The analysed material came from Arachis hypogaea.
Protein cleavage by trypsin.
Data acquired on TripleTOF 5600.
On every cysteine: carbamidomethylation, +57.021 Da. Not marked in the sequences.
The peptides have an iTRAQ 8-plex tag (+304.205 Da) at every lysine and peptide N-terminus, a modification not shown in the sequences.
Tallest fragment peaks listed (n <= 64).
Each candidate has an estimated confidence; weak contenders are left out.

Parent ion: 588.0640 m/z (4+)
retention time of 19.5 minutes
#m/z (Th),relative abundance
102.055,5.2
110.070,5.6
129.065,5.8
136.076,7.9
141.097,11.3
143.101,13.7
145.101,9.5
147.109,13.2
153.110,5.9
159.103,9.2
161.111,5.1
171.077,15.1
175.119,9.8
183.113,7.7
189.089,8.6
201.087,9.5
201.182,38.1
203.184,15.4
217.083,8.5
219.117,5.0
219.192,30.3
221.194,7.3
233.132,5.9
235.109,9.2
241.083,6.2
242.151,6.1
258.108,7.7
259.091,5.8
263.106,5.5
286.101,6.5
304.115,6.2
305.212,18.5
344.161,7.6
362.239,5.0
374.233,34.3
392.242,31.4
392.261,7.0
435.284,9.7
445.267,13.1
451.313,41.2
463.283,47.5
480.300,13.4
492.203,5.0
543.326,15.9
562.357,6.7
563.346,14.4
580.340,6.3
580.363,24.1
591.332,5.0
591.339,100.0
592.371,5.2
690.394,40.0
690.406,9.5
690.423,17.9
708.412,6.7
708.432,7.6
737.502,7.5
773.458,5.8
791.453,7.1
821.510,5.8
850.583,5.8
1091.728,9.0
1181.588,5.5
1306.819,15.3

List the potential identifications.
SAQVTSSTDFAELQEK
Est. probability: 99%

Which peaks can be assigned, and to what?
591.339 (b3), 463.283 (b2), 451.313 (y1), 392.242 (b1), 580.363 (y2), 305.212 (intact tag), 563.346 (a3), 445.267 (b2-H2O), 435.284 (a2), 690.406 (b4), 791.453 (b5), 708.412 (y3), 562.357 (y2-H2O), 286.101 (internal-STD-H2O), 304.115 (internal-STD), 773.458 (b5-H2O), 821.510 (y4), 1181.588 (b9), 102.055 (imm(E))

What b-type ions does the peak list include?
b1, b2, b3, b4, b5 and b9.

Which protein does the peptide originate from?
ATP citrate synthase (Ahy_A05g025243, A0A445D8E6), residues 40 to 55.

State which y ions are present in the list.
y1, y2, y3 and y4.

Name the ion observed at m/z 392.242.
Peak m/z 392.242 -> b1: the first residue (S), charge 1+.